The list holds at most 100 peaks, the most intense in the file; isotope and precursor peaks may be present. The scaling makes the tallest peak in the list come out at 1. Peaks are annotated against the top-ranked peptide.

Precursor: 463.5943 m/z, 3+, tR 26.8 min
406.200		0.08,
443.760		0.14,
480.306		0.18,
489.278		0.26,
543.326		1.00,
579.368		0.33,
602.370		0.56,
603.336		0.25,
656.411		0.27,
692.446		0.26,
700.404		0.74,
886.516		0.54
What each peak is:
* 489.28 = y4
* 602.37 = y5 +I
* 886.52 = y8 +GNI
* 443.76 = y8 2+
Top candidate: IGNAFGNIIDAKR
Conf.: probable, 90%
Alternatives: none found
PTMs: none | Precursor mass error: +2.8 ppm | Share of listed intensity explained: 33% | Observed mass: 1387.761 Da | Order not fixed by the main ion series: I1-F5, G6-I8, D10-R13

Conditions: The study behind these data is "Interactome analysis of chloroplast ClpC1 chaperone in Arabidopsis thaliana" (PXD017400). Taxon: Arabidopsis thaliana. Strep-Tactin XT affinity purification, SDS-PAGE, 6 gel slices per lane, in-gel trypsin digestion, nanoLC C18 100 min gradient, Q Exactive data-dependent MS/MS. The enzyme used for digestion was trypsin. Measured on Q Exactive.